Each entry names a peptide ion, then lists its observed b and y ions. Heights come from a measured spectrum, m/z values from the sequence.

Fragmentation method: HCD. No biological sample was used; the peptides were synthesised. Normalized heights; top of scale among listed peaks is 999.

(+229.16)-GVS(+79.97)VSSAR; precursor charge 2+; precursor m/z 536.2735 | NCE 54
(175.119;999) y1
(246.156;140) y2
(287.192;480) b1
(333.188;90) y3
(386.260;260) b2
(420.220;80) y4
(519.289;50) y5

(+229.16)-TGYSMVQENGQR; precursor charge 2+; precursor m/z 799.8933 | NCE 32
(175.119;999) y1
(331.218;303) b1
(388.239;121) b2
(474.242;394) y4
(551.303;212) b3
(603.284;91) y5
(638.335;151) b4
(731.343;151) y6
(769.375;394) b5
(830.411;121) y7
(868.444;363) b6
(961.452;91) y8
(996.502;242) b7
(1048.484;242) y9
(1125.545;242) b8
(1211.547;121) y10
(1239.588;151) b9
(1268.569;394) y11
(1296.609;121) b10

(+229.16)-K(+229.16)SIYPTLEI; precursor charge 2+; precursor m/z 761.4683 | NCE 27
(261.145;10) y2
(374.229;20) y3
(475.807;210) b4++
(524.334;40) b5++
(572.329;160) y5
(574.858;260) b6++
(587.428;20) b1
(631.400;490) b7++
(674.460;10) b2
(695.921;999) b8++
(735.392;40) y6
(787.544;60) b3
(950.608;170) b4
(1148.708;20) b6
(1261.792;30) b7

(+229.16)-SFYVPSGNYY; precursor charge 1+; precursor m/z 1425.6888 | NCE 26
(317.202;30) b1
(464.271;70) b2
(627.334;380) b3
(700.294;240) y6
(726.402;999) b4
(799.362;40) y7
(823.455;10) b5
(910.487;40) b6
(967.509;30) b7
(1081.552;60) b8
(1244.615;30) b9

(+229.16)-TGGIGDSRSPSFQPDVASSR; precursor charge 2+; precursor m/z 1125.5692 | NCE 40
(175.119;420) y1
(262.151;70) y2
(331.218;140) b1
(349.183;90) y3
(388.239;80) b2
(420.220;110) y4
(445.261;210) b3
(519.289;999) y5
(558.345;130) b4
(615.366;100) b5
(634.315;70) y6
(730.393;609) b6
(731.368;290) y7
(760.876;480) y14++
(817.425;90) b7
(859.427;90) y8
(866.429;280) b15++
(973.526;90) b8
(1006.495;60) y9
(1190.580;270) y11
(1277.612;190) y12

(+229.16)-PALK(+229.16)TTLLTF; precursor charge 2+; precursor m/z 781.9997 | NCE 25
(267.134;40) y2
(380.218;10) y3
(398.260;30) b2
(485.328;40) b5++
(511.344;40) b3
(535.852;110) b6++
(592.394;410) b7++
(648.936;999) b8++
(699.460;879) b9++
(868.602;20) b4
(1052.655;30) y7
(1165.739;20) y8
(1183.781;20) b7

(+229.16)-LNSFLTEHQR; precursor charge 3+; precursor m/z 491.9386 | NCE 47
(175.119;460) y1
(220.622;100) y3++
(303.178;250) y2
(335.667;10) y5++
(343.254;599) b1
(440.236;390) y3
(457.297;999) b2
(544.329;939) b3
(569.279;130) y4
(670.327;300) y5
(691.398;180) b4
(783.411;70) y6
(804.482;30) b5

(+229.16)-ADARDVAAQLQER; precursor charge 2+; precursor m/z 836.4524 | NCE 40
(175.119;649) y1
(301.207;100) b1
(304.162;80) y2
(416.234;450) b2
(429.238;20) b6++
(432.220;70) y3
(464.756;40) b7++
(487.271;60) b3
(500.275;70) b8++
(545.304;70) y4
(564.304;320) b9++
(593.320;40) y10++
(620.846;110) b10++
(628.839;999) y11++
(643.372;60) b4
(673.363;60) y5
(684.875;130) b11++
(744.400;130) y6
(749.397;90) b12++
(758.399;240) b5
(815.437;310) y7
(857.468;30) b6
(914.505;400) y8
(928.505;30) b7
(999.542;90) b8
(1029.532;230) y9
(1127.601;110) b9
(1240.685;90) b10
(1256.671;40) y11
(1368.743;30) b11
(1497.786;130) b12

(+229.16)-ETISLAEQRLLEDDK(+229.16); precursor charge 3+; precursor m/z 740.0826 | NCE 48
(359.213;999) b1
(376.276;999) y1
(460.260;919) b2
(491.303;370) y2
(573.345;519) b3
(606.330;180) y3
(623.354;70) y8++
(629.354;40) b9++
(660.377;959) b4
(735.372;170) y4
(773.461;350) b5
(844.498;260) b6
(848.456;120) y5
(961.540;70) y6
(973.540;130) b7

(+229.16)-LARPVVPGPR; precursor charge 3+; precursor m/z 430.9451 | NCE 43
(175.119;360) y1
(213.627;70) y4++
(272.172;100) y2
(285.700;180) b3++
(329.193;170) y3
(334.226;50) b4++
(343.254;500) b1
(383.760;210) b5++
(414.291;360) b2
(426.246;999) y4
(433.295;180) b6++
(439.272;20) y8++
(474.791;40) y9++
(481.821;100) b7++
(510.332;200) b8++
(525.314;150) y5
(570.393;20) b3
(624.383;70) y6
(667.445;10) b4
(721.436;390) y7
(766.514;30) b5

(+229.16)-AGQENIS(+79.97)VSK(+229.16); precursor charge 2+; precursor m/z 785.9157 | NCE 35
(301.207;639) b1
(358.229;340) b2
(376.276;969) y1
(463.308;999) y2
(486.287;500) b3
(562.376;480) y3
(615.330;619) b4
(729.373;869) y4
(842.457;360) y5

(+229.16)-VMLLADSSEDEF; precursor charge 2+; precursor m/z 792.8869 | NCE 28
(166.086;140) y1
(295.129;70) y2
(329.239;130) b1
(410.156;80) y3
(460.279;130) b2
(573.363;480) b3
(686.447;959) b4
(757.484;999) b5
(872.511;839) b6
(959.543;559) b7
(1046.575;290) b8
(1175.618;450) b9
(1290.645;410) b10
(1419.688;70) b11